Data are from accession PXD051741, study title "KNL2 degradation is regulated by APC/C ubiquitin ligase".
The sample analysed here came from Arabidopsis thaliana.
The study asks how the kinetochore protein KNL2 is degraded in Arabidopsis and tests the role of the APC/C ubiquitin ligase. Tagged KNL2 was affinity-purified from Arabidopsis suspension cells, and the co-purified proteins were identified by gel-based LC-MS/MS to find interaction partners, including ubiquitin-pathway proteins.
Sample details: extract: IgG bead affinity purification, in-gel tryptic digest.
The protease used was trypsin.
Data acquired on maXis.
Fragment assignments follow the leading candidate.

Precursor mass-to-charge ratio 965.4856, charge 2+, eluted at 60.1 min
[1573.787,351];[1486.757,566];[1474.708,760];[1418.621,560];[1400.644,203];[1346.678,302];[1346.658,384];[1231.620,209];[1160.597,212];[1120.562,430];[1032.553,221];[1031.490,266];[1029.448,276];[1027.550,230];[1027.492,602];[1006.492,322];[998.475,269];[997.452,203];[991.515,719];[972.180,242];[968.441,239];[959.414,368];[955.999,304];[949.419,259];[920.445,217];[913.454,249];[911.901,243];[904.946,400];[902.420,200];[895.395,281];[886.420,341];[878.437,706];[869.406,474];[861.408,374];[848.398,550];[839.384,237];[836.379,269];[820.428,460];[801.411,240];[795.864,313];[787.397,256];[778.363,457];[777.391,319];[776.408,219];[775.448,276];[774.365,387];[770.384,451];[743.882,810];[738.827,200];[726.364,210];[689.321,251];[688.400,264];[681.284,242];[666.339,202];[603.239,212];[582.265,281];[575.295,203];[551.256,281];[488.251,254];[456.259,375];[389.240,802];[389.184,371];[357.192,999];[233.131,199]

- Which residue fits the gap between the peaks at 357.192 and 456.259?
  The residue matching the gap of 99.067 is valine (V), residue mass 99.068.

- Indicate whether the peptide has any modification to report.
  No, there is none to report.

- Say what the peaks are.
  357.192 is b3, 389.240 is y3, 1474.708 is y12, 1027.492 is b9, 770.384 is b7, 1346.658 is y11, 456.259 is b4, 1573.787 is y13, 688.400 is y5, 787.397 is y13(2+), 1160.597 is y9, 1231.620 is y10

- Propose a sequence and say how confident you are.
  GWLVQDAEQQSWILEK (confident, 99%)

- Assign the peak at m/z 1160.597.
  The peak at m/z 1160.597 is y9: the last 9 residues (EQQSWILEK), charge 1+.

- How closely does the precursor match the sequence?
  The error is -3.4 ppm relative to the theoretical m/z of 965.4889.